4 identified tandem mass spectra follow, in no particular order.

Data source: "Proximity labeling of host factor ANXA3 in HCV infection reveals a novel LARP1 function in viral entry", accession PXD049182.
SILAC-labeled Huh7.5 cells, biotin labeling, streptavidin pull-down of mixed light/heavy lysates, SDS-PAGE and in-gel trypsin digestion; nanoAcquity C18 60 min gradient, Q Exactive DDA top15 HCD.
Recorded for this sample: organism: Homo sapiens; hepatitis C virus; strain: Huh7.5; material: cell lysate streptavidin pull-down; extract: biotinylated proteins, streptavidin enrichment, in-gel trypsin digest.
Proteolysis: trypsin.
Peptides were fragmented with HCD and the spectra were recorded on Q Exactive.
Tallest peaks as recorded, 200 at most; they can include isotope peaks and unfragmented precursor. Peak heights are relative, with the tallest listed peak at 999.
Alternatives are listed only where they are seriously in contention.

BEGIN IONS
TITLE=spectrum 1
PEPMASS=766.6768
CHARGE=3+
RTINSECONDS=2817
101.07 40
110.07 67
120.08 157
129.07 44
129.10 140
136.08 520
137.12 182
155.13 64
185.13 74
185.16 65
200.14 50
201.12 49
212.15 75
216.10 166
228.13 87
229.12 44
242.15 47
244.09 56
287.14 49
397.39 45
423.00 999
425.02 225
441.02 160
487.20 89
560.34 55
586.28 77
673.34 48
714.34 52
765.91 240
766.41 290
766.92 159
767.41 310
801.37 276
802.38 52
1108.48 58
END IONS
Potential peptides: {"TGGAYGEDLGADYNLSQVC(cam)DGK(+8)": 0.90}
Intensity explained: 34%; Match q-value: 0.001; Precursor neutral mass: 2297.009 Da
Ion assignments: y1 = 155.13, y2 = 212.15, y4 = 487.20, y5 = 586.28, y6 = 714.34, y7 = 801.37, b3 = 216.10, b4 = 287.14, y1-H2O = 137.12, internal-LGA = 242.15, internal-GAD = 244.09, imm(Q) = 101.07, imm(Y) = 136.08, y7 isotope = 802.38

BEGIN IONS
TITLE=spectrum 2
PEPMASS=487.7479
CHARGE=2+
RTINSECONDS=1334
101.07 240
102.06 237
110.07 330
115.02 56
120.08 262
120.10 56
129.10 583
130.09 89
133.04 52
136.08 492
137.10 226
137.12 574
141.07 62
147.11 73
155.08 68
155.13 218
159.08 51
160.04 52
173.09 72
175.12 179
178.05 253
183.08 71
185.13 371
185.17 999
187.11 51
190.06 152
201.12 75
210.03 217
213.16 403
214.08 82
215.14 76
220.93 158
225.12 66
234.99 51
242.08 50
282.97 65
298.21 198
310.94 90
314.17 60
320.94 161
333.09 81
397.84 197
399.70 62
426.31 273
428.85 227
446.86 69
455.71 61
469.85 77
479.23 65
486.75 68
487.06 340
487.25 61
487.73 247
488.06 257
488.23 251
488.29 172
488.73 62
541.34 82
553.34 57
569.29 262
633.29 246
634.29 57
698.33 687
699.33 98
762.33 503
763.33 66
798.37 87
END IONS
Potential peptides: {"VLEAM(ox)TER(+10)": 0.98}
Intensity explained: 32%; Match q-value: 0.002; Precursor neutral mass: 973.481 Da
Ion assignments: y1 = 185.13, y2 = 314.17, y5 = 633.29, y6 = 762.33, b2 = 213.16, y5-CH4SO = 569.29, y6-CH4SO = 698.33, a2 = 185.17, imm(E) = 102.06, y5 isotope = 634.29, y6-CH4SO isotope = 699.33, y6 isotope = 763.33

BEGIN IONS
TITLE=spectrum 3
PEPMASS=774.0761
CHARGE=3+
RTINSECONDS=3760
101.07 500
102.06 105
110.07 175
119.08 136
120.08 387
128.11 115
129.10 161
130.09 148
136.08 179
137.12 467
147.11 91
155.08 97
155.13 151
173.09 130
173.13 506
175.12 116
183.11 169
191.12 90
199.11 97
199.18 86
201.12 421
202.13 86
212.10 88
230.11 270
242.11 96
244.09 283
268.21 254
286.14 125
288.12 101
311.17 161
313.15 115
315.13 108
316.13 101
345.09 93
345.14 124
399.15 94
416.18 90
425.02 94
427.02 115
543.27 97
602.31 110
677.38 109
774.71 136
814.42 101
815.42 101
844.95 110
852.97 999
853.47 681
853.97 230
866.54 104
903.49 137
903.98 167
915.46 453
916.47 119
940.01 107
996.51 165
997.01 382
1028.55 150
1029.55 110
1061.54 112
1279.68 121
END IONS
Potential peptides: {"VTQDATPGSALDK(+8)ITASLC(cam)DLK(+8)": 0.99}
Intensity explained: 62%; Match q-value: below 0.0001; Precursor neutral mass: 2319.206 Da
Ion assignments: y1 = 155.13, y2 = 268.21, y4 = 543.27, y7 = 814.42, y8 = 915.46, y9 = 1028.55, y11 = 1279.68, y16 2+ = 852.97, y17 2+ = 903.49, y19 2+ = 996.51, b2 = 201.12, y1-H2O = 137.12, b2-H2O = 183.11, b3-H2O = 311.17, a2 = 173.13, internal-PGS = 242.11, internal-DAT = 288.12, internal-PGSA = 313.15, internal-QDA = 315.13, internal-TQD = 345.14, internal-TQDA = 416.18, imm(Q) = 101.07, b2 isotope = 202.13, y7 isotope = 815.42, y16 2+ isotope = 853.47, y16 2+ 2nd isotope = 853.97, y8 isotope = 916.47, y19 2+ isotope = 997.01, y9 isotope = 1029.55

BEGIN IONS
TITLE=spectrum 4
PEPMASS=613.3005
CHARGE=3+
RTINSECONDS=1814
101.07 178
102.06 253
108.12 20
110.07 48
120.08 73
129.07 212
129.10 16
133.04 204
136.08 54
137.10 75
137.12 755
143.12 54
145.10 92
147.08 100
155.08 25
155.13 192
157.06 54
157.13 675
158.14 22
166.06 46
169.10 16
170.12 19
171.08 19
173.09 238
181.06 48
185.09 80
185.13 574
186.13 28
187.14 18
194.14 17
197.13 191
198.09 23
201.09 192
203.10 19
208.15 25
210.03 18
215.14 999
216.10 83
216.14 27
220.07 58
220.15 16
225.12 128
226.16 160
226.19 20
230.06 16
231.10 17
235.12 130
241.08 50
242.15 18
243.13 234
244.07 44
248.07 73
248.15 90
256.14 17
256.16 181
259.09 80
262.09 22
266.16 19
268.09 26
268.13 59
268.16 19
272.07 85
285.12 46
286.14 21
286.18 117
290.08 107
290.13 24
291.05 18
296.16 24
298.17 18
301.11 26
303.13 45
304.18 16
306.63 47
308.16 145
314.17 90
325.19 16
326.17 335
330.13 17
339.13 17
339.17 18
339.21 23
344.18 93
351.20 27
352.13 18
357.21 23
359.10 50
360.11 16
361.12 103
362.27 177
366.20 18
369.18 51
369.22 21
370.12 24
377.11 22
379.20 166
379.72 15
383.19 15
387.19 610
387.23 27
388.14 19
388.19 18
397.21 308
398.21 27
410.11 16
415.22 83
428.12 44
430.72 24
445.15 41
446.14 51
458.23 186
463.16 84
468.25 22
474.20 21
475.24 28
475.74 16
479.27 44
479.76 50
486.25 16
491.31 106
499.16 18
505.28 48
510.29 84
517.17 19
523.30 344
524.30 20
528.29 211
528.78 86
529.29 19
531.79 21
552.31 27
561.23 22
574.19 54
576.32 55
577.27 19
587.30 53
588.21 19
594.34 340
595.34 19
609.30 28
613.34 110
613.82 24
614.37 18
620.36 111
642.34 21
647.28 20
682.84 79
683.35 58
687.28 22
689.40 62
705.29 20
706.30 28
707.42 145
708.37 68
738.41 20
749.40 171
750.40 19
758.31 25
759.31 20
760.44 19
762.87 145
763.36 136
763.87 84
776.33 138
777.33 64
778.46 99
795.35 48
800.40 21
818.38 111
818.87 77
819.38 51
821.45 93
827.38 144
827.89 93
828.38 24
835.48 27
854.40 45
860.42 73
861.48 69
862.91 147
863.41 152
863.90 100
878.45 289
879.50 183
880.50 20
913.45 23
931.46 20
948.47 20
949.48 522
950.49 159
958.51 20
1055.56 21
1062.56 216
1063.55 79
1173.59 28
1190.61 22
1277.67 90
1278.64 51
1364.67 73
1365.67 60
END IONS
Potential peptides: {"IAEC(cam)SSQLAEEEEK(+8)AK(+8)": 0.99}
Intensity explained: 41%; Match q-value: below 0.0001; Precursor neutral mass: 1836.880 Da
Ion assignments: y1 = 155.13, y2 = 226.16, y3 = 362.27, y4 = 491.31, y5 = 620.36, y6 = 749.40, y7 = 878.45, y8 = 949.48, y8 2+ = 475.24, y9 = 1062.56, y9 2+ = 531.79, y10 = 1190.61, y11 = 1277.67, y12 2+ = 682.84, y13 2+ = 762.87, y14 2+ = 827.38, y15 2+ = 862.91, b2 = 185.13, b3 = 314.17, b4 = 474.20, b5 = 561.23, b7 = 776.33, y1-H2O = 137.12, y2-H2O = 208.15, y6-H2O 2+ = 366.20, y7-H2O = 860.42, y7-H2O 2+ = 430.72, y8-H2O = 931.46, y10-NH3 = 1173.59, y10-NH3 2+ = 587.30, y14-H2O 2+ = 818.38, y14-NH3 2+ = 818.87, y15-NH3 2+ = 854.40, b3-H2O = 296.16, b7-H2O = 758.31, a2 = 157.13, a3 = 286.18, internal-SSQ-H2O = 285.12, internal-SSQ = 303.13, internal-AEE = 330.13, internal-EC(cam)S-H2O = 359.10, internal-AEC(cam) = 361.12, internal-EEE-H2O = 370.12, internal-EC(cam)S = 377.11, internal-EEE = 388.14, internal-C(cam)SSQ = 463.16, imm(Q) = 101.07, imm(E) = 102.06, imm(C(cam)) = 133.04, a2 isotope = 158.14, b2 isotope = 186.13, internal-EC(cam)S-H2O isotope = 360.11, y8 2+ isotope = 475.74, y12 2+ isotope = 683.35, y6 isotope = 750.40, b7-H2O isotope = 759.31, b7 isotope = 777.33, y14 2+ isotope = 827.89, y14 2+ 2nd isotope = 828.38, y15 2+ isotope = 863.41, y8 isotope = 950.49